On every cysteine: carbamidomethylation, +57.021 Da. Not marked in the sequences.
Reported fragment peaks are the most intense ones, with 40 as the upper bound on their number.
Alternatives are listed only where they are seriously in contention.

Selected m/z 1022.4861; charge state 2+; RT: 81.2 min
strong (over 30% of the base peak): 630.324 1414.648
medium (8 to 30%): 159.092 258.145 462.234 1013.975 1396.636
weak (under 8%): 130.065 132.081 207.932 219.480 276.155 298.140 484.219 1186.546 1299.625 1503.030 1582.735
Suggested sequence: EEEWDRDLLLDPAWEK - 90%
Calculated mass: 2042.9585 Da
Organism: Mus musculus
Cleavage: one end was not made by the enzyme
Peak labels: imm(W) 159.092, y2-H2O 258.145, y2 276.155, y3 462.234, int. PAWE 484.219, y5 630.324, precursor-NH3 2+ 1013.975, b9 1186.546, b10 1299.625, b11-H2O 1396.636, b11 1414.648, b13 1582.735

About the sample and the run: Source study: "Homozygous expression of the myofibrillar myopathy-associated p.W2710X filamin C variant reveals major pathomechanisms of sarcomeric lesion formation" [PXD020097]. Sample: Mus musculus. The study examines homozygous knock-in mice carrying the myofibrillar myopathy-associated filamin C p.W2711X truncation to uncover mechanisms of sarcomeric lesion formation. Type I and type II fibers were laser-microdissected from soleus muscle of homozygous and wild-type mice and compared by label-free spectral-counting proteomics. Laser microdissection of type I and II soleus fiber sarcoplasm; formic acid lysis, reduction/alkylation, tryptic digestion; ~200 ng peptides on UltiMate 3000 nano LC coupled to Q Exactive, label-free DDA; Mascot search, spectral counting. The sample: material: soleus muscle fiber sarcoplasm, laser-microdissected; extract: tryptic digest. enzyme=trypsin. The measurements were made on Q Exactive.